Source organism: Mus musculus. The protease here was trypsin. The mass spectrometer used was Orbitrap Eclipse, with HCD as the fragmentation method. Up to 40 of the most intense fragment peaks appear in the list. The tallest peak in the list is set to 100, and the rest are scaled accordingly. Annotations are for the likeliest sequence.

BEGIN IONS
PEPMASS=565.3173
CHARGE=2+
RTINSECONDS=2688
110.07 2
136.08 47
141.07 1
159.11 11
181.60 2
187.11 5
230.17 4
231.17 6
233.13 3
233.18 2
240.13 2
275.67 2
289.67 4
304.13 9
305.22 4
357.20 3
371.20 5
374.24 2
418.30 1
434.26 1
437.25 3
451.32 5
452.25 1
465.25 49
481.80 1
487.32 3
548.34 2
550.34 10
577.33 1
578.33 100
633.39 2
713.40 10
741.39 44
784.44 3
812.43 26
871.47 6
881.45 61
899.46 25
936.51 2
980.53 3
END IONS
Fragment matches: y2 +VL 231.17 | b1 +(+304.21)-C(+57.02) 465.25 | b2 +L 578.33 | b3 +Y 741.39 | b4 +A 812.43 | b5 +S 899.46 | b5-H2O 881.45 | b6-H2O 980.53 | a1 437.25 | a2 550.34 | a3 713.40 | a4 784.44 | a5 871.47 | internal SV-CO 159.11 | internal SV 187.11 | Imm-Y 136.08 | tag ion 305.22
ID: (+304.21)-C(+57.02)LYASVL
How sure: 95%
Formula: C45[13C]7H85N9[15N]2O14S
Theoretical neutral mass: 1128.6174 Da
Intensity explained: 87%
Bond coverage: 5 of 6
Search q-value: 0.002
Species: Mus musculus
Cleavage: one end was not made by the enzyme